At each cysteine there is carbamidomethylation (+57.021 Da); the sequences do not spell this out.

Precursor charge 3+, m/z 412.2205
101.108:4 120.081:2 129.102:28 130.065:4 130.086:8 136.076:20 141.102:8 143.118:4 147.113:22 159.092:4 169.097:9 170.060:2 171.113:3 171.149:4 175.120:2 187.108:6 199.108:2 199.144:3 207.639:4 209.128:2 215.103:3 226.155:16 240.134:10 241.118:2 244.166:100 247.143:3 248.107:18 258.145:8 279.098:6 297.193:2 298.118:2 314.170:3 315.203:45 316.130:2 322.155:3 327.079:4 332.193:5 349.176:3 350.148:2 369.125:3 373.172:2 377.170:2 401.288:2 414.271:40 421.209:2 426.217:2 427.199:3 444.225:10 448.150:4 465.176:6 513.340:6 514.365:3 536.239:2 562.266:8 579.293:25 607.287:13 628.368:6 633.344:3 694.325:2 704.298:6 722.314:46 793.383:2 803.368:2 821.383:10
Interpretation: KEWYDVVAPK, probability 99%
PTMs: none
Mass error: +0.2 ppm
Intensity explained: 87%
Backbone bonds with an ion: 8 of 9
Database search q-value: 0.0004
Neutral mass: 1233.640 Da
Explained peaks: y1 +K at 147.113; y2 +P at 244.166; y3 +A at 315.203; y4 +V at 414.271; y4++ at 207.639; y5 +V at 513.340; y6 +D at 628.368; b2 +KE at 258.145; b3 +W at 444.225; b4 +Y at 607.287; b5 +D at 722.314; b6 +V at 821.383; y1-H2O at 129.102; y1-NH3 at 130.086; y2-H2O at 226.155; y3-H2O at 297.193; b2-H2O at 240.134; b2-NH3 at 241.118; b3-H2O at 426.217; b3-NH3 at 427.199; b5-H2O at 704.298; b6-H2O at 803.368; a1 at 101.108; a4 at 579.293; a5 at 694.325; a6 at 793.383; int AP-CO at 141.102; int VA-CO at 143.118; int AP at 169.097; int VA at 171.113; int VV-CO at 171.149; int DV-CO at 187.108; int VV at 199.144; int DV at 215.103; int YD at 279.098; int EW-H2O at 298.118; int DVV at 314.170; int EW at 316.130; int WY-CO at 322.155; int WY at 350.148; int WYD at 465.176; imm(Y) at 136.076; imm(W) at 159.092

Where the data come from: The sample under study is from Trypanosoma brucei. The study asks which proteins lie close to the flagellar tip protein CARP3, which is needed for social motility and tsetse fly salivary gland colonization in Trypanosoma brucei. Sample details: material: cells; time: bloodstream form. The peptides result from digestion with trypsin. Note that the instrument was Q Exactive. Fragment peaks have been charge-reduced to 1+ wherever their charge could be determined.